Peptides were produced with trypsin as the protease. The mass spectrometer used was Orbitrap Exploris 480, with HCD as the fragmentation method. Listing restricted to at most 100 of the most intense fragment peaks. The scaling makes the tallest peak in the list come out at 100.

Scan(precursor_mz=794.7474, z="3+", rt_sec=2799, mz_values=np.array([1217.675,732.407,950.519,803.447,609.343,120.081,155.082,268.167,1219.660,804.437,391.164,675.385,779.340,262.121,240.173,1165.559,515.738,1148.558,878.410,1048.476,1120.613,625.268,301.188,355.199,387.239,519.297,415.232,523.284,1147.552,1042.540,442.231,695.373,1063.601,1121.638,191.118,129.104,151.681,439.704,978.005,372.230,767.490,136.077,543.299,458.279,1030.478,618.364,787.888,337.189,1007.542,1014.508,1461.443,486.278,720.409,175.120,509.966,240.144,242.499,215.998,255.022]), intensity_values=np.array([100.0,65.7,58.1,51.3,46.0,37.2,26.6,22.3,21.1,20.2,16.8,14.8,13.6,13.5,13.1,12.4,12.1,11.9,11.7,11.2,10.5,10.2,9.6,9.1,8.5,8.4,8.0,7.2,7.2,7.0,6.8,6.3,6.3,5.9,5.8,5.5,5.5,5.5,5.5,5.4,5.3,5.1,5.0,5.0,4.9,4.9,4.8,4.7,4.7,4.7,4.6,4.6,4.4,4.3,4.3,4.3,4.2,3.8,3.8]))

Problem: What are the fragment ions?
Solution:
301.188	y3
372.230	y4
519.297	y5
618.364	y6
675.385	y7
732.407	y8
803.447	y9
950.519	y10
1063.601	y11
1120.613	y12
1217.675	y13
609.343	y13++
262.121	b2
391.164	b3
625.268	b5
779.340	b7
878.410	b8
1165.559	b11
129.104	y1-H2O
355.199	y4-NH3
1048.476	b10-H2O
1147.552	b11-H2O
155.082	internal PG
268.167	internal PGI
442.231	internal PGVTS
486.278	internal PGIFA
543.299	internal PGIFAG
120.081	imm F

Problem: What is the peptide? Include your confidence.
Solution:
1. FNEFSPGVTSVPGIFAGGVFAGPK - 99%

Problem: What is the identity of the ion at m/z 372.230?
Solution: At m/z 372.230: y4, corresponding to the last 4 residues (AGPK), charge 1+.